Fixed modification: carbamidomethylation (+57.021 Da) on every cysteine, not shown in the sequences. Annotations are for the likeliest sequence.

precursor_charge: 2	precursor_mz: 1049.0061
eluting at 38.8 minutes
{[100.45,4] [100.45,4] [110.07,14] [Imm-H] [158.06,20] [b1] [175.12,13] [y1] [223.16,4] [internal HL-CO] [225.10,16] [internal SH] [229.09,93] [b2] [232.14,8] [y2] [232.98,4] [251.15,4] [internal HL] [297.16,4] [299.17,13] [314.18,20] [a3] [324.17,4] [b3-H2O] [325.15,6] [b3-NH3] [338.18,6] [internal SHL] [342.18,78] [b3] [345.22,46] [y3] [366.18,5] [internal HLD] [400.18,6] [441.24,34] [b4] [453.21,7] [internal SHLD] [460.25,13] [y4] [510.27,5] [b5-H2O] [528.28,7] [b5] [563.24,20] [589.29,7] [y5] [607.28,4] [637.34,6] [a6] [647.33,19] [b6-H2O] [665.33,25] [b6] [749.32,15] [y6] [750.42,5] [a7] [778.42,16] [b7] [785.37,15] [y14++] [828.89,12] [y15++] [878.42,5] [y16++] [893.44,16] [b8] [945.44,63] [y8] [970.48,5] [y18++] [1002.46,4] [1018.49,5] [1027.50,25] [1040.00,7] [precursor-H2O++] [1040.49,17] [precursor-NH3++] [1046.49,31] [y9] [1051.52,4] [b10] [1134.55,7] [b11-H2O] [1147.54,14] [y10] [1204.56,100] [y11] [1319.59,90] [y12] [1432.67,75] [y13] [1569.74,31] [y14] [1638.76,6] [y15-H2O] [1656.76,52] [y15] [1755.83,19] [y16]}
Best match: (carb)-NALVSHLDGTTPVCEDIGR (90%)
Intensity explained: 92%; Bond coverage: 17 of 18; Taxon: Mus musculus; Neutral mass: 2095.998 Da; Stretches of unproven order: P12-V13

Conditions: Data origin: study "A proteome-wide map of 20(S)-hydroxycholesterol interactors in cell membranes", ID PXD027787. Material from Mus musculus was analysed. Experimental condition: strain: NIH3T3; material: cell lysate; extract: biotinylated 20(S)-hydroxycholesterol probe pulldown. Digestion: trypsin. MS2 fragmentation method: HCD.